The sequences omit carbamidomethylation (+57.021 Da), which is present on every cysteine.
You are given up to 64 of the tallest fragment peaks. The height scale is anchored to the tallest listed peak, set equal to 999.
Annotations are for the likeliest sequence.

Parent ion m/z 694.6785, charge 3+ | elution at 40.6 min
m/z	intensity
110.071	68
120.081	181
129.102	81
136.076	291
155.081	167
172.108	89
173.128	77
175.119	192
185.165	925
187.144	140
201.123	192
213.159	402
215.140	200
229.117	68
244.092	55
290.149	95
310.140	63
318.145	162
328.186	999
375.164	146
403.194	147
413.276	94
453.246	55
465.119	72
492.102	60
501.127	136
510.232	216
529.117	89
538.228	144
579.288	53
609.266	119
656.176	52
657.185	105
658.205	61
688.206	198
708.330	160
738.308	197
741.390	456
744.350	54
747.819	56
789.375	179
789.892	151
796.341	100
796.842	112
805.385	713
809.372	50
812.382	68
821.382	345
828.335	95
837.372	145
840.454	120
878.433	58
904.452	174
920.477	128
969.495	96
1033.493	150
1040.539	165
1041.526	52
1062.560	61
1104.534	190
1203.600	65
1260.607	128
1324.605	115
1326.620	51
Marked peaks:
175.12	y1 +R
579.29	y4 +EM(ox)K
290.15	y4++
708.33	y5 +E
805.39	y6 +P
403.19	y6++
904.45	y7 +V
1033.49	y8 +E
1104.53	y9 +A
1324.61	y11 +GY
744.35	y12++ +Y
821.38	y14++ +PG
213.16	b2 +LV
328.19	b3 +D
741.39	y6-CH4SO
840.45	y7-CH4SO
969.50	y8-CH4SO
1040.54	y9-CH4SO
1203.60	y10-CH4SO
812.38	y14-H2O++
185.17	a2
155.08	int PG
201.12	int DL-CO
229.12	int DL
318.15	int PGY
375.16	int PGYG
538.23	int PGYGY
609.27	int PGYGYA
136.08	immonium Y
Potential peptides: {"LVDLPGYGYAEVPEEM(ox)KR": "99%"}
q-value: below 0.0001

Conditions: The proteins underwent trypsin digestion. For these measurements the instrument was Q Exactive and fragmentation was done by HCD.